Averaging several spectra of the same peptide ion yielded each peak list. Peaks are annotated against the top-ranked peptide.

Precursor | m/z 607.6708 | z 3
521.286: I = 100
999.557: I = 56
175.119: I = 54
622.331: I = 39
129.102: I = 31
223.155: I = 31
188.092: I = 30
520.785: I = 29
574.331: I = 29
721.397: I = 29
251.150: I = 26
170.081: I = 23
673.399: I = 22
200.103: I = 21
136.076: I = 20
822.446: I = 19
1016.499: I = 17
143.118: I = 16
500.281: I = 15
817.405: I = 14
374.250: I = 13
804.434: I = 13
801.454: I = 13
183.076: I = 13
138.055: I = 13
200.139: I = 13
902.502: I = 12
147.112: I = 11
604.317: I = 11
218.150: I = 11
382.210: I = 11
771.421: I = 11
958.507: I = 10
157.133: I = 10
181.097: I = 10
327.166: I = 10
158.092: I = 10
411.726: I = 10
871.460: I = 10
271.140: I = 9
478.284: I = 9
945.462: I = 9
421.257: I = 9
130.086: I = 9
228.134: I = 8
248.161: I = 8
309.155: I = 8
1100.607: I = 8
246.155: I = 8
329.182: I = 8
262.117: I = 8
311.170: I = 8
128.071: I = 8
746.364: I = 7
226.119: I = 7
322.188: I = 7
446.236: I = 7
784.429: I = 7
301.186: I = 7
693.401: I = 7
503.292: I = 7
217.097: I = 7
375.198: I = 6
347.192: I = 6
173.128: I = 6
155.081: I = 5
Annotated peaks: 147.112 [y(1) +K] | 374.250 [y(3) +AR] | 503.292 [y(4) +E] | 574.331 [y(5) +A] | 673.399 [y(6) +V] | 801.454 [y(7) +Q] | 902.502 [y(8) +T] | 999.557 [y(9) +P] | 500.281 [y(9)++] | 1100.607 [y(10) +T] | 251.150 [b(2) +HI] | 421.257 [b(4) +GL] | 622.331 [b(6) +SN] | 721.397 [b(7) +V] | 822.446 [b(8) +T] | 411.726 [b(8)++] | 129.102 [y(1)-H2O] | 130.086 [y(1)-NH3] | 784.429 [y(7)-NH3] | 604.317 [b(6)-H2O] | 804.434 [b(8)-H2O] | 223.155 [a(2)] | 693.401 [a(7)] | 309.155 [internal PTQ-H2O] | 311.170 [internal TQV-H2O] | 327.166 [internal PTQ] | 329.182 [internal TQV]
Best candidate: HIGLSNVTPTQVAEARK
Certainty: 99%
Mods: none; Theoretical neutral mass: 1819.9904 Da; Matched intensity: 44%; Backbone bonds with an ion: 12 of 16; Protein: Pyridoxine 4-dehydrogenase (pdxI, P25906); Position in protein: 158-174; Taxon: Escherichia coli; Residues whose order the peaks leave open: H1-I2, G3-L4, S5-N6, A15-R16

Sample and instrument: The sample material stems from Escherichia coli. Dissociation method: HCD.